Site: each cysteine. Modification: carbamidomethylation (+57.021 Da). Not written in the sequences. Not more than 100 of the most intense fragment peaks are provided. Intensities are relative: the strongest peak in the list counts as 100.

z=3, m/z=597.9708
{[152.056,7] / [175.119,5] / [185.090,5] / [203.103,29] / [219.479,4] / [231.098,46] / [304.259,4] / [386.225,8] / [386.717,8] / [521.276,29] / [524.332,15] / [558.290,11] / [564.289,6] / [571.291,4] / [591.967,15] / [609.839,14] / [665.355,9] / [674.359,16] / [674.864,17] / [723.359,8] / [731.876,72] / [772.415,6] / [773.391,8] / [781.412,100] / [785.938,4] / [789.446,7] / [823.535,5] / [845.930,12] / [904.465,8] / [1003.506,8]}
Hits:
1. TEVDESKVDQHHIVR 99%
Modified residues: none
Precursor mass error: -0.3 ppm
Protein's organism: Ferrimicrobium acidiphilum
Measured neutral mass: 1790.891 Da
Fragment assignments:
y1 +R 175.119
y4 +HIV 524.332
y6 +QH 789.446
y7 +D 904.465
y10++ +SKV 609.839
y11++ +E 674.359
y12++ +D 731.876
y13++ +V 781.412
y13+++ 521.276
y14++ +E 845.930
y14+++ 564.289
b2 +TE 231.098
y6-NH3 772.415
y6-NH3++ 386.717
y11-H2O++ 665.355
y12-NH3++ 723.359
a2 203.103
precursor-H2O+++ 591.967
y11++ iso1 674.864

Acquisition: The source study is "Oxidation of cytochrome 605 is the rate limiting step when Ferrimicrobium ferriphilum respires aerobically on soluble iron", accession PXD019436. This sample is of Ferrimicrobium acidiphilum DSM 19497 origin. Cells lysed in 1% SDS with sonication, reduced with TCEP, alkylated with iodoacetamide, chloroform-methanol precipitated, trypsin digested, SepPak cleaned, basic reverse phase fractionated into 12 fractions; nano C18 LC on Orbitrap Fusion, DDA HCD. Sample details: strain: DSM 19497; material: cells. The sample was digested using trypsin. Acquired on Orbitrap Fusion with HCD.